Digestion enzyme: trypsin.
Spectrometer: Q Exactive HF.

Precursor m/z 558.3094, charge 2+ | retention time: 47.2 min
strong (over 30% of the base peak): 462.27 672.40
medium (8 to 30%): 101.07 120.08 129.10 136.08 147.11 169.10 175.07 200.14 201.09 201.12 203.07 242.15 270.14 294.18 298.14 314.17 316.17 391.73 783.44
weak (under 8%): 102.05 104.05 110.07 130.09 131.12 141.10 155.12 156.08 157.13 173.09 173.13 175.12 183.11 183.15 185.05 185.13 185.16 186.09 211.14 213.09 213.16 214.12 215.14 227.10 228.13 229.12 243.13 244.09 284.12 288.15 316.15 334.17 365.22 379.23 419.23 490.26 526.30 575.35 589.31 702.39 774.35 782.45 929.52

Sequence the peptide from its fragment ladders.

The precursor ion at m/z 558.3094 carries charge 2+, so its neutral mass is 1114.604 Da.

y-ion ladder, read starting at the C-terminus, from H2O plus a proton (19.018):
y1 147.11: +128.09 = K
y2 294.18: +147.07 = F
y3 365.22: +71.04 = A
y4 462.27: +97.05 = P
y5 575.35: +113.08 = L/I
y6 672.40: +97.05 = P
From the final y ion to the whole peptide (MH+): 443.21 = an open gap

From the N-terminus, the b series, with one proton (1.007) as its origin:
b2 203.07: +202.06 = a gap that fits A + M, or D + S (order open)
b3 316.15: +113.08 = L/I

The complement of y 672.40 lies 128.07 from b 316.15: Q

Sequence with mass gaps: <gap 202.06>LQPLPAFK. Read L as L or I.

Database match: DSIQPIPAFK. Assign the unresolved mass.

DS weighs 202.059, for the gap of 202.06.
The peptide's calculated mass is 1114.602 Da.

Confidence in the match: very strong
Assignments:
ion	m/z
y_4	462.27
y_6	672.40
b_3-H2O	298.14
y_7-NH3	783.44
y_2	294.18
immonium F	120.08
y_1-H2O	129.10
immonium Q	101.07
b_2	203.07
internal IQ	242.15
internal PA	169.10
internal PAF	316.17
internal SI	201.12
y_1	147.11
a_2	175.07
internal SI-CO	173.13
internal PI-CO	183.15
internal PI	211.14
internal SI-H2O	183.11
y_1-NH3	130.09
b_3	316.15
y_5	575.35
y_3	365.22
internal PIPAF	526.30
b_2-H2O	185.05
a_3	288.15
internal PIPA	379.23
internal PA-CO	141.10